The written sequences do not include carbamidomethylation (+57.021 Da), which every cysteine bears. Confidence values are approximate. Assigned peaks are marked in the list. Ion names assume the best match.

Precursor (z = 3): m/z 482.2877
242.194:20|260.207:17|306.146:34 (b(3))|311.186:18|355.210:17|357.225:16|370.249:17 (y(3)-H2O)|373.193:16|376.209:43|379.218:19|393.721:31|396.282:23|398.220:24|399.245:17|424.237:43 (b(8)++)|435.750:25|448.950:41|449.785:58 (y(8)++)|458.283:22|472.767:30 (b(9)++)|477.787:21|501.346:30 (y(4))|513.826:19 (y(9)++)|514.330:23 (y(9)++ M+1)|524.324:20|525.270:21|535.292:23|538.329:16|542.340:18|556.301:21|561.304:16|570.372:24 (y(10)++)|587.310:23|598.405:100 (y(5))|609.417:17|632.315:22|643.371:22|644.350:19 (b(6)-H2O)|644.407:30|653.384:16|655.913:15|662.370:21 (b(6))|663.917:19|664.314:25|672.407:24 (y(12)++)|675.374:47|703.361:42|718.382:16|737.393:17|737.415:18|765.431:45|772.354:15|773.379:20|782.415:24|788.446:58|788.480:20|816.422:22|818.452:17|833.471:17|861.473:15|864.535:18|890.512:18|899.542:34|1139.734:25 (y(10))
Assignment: TGFLKDGKPIQLK (0.90)
Formula: C67H113N17O18
Monoisotopic mass: 1443.8449 Da
Matched intensity: 29%
Order taken from the database: G2-F3, G7-K8, I10-K13

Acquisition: Organism of origin: Arabidopsis thaliana. Recorded for this sample: material: seedlings; time: 10 days; extract: anti-GFP immunoprecipitation. Cleavage enzyme: trypsin. MS2 spectra: CID, acquired on timsTOF Pro.